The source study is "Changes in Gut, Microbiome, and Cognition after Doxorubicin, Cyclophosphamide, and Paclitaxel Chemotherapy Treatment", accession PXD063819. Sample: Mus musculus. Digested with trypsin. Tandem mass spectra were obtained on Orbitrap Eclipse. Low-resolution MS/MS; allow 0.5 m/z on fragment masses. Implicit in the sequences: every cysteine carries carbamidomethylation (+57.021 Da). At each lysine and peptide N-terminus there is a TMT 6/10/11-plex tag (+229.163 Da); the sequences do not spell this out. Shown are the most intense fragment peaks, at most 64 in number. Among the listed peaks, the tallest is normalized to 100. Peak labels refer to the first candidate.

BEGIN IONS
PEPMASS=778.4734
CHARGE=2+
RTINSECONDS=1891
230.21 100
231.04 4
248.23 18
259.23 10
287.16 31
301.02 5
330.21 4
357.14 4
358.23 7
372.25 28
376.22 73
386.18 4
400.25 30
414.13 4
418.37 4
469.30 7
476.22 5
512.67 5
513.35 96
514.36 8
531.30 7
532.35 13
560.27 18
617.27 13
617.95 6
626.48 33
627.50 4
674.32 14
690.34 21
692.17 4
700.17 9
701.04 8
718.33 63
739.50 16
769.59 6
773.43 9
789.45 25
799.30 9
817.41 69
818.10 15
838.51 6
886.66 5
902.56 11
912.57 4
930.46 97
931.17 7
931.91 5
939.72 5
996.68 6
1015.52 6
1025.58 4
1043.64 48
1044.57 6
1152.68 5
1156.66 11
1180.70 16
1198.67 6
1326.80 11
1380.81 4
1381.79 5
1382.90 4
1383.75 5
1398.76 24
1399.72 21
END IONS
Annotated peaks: a1 = 259.23, b1 = 287.16, y1-H2O = 358.23, a2 = 372.25, y1 = 376.22, b2 = 400.25, y2 = 513.35, y2+i = 514.36, a3 = 532.35, b3 = 560.27, b4 = 617.27, y3 = 626.48, y3+i = 627.50, a5 = 690.34, b5 = 718.33, y4 = 739.50, parent-H2O^2 = 769.59, a6 = 789.45, b6 = 817.41, y5 = 838.51, b7-H2O = 912.57, b7 = 930.46, y6 = 939.72, y7 = 996.68, a8 = 1015.52, b8-H2O = 1025.58, b8 = 1043.64, b8+i = 1044.57, a9 = 1152.68, y8 = 1156.66, b9 = 1180.70
Possible sequences:
1. GLCGTVLIHK (very high, 99%)
Modifications: only the fixed ones
Monoisotopic mass: 1554.9322 Da
Precursor mass error: +0.1 ppm
Matched intensity: 69%
Protein's organism: Mus musculus
Observed mass: 1554.932 Da
Order not fixed by the main ion series: none